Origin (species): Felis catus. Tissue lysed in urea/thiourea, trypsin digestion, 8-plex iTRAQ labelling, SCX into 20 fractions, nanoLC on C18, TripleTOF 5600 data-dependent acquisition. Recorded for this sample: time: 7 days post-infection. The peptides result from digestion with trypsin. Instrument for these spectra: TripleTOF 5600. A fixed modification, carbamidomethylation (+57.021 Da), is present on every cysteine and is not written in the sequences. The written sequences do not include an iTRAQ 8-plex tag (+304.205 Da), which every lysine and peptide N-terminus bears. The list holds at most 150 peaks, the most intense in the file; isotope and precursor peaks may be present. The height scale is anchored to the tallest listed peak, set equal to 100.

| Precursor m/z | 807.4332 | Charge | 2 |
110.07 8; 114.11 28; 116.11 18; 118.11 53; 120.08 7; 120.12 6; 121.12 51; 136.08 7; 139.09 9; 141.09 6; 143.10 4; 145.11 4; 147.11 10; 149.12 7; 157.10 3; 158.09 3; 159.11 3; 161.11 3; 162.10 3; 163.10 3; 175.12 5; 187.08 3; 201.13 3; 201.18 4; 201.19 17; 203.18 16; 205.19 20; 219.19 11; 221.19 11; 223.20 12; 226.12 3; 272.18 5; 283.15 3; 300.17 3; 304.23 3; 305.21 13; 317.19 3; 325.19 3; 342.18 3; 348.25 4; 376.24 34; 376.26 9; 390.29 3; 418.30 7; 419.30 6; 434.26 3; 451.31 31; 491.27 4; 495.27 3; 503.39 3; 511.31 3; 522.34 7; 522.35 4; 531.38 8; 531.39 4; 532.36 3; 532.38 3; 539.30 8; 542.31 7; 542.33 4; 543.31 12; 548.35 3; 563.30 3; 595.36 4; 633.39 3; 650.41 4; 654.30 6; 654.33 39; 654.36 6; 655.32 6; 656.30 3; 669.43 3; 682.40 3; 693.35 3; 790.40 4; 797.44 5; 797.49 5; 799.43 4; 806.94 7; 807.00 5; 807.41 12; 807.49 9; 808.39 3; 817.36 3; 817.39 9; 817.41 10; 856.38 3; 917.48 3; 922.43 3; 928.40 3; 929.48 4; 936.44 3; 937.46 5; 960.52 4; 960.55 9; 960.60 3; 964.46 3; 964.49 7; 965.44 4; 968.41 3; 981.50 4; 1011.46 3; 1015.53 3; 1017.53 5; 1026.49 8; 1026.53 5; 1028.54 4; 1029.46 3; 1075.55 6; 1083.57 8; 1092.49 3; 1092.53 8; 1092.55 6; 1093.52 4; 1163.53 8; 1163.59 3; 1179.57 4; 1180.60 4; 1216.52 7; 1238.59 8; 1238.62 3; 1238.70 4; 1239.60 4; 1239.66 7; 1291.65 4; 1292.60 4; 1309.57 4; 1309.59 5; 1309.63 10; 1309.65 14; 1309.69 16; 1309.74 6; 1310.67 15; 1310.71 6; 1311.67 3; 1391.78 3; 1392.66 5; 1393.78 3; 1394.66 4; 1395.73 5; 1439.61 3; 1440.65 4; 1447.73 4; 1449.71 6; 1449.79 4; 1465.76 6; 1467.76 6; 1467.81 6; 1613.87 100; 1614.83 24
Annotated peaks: 451.31 (y1 +K); 522.35 (y2 +A); 650.41 (y3 +Q); 797.49 (y4 +F); 960.55 (y5 +Y); 1238.62 (y7 +YD); 376.24 (b1 +A); 654.33 (b3 +YD); 817.41 (b4 +Y); 964.49 (b5 +F); 1092.53 (b6 +Q); 1163.59 (b7 +A); 633.39 (y3-NH3); 511.31 (a2); 1613.87 (prec); 136.08 (imm(Y)); 305.21 (intact tag); 114.11 (reporter); 116.11 (reporter); 118.11 (reporter); 120.12 (reporter); 121.12 (reporter)
Likeliest peptide: AYDYFQAK (prob. 90%)
Modified residues: only the fixed ones | Monoisotopic mass: 1612.8711 Da | Explained intensity: 38% | Bonds covered: 6 of 7 | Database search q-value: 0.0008 | Taxon: Felis catus | Observed mass: 1612.852 Da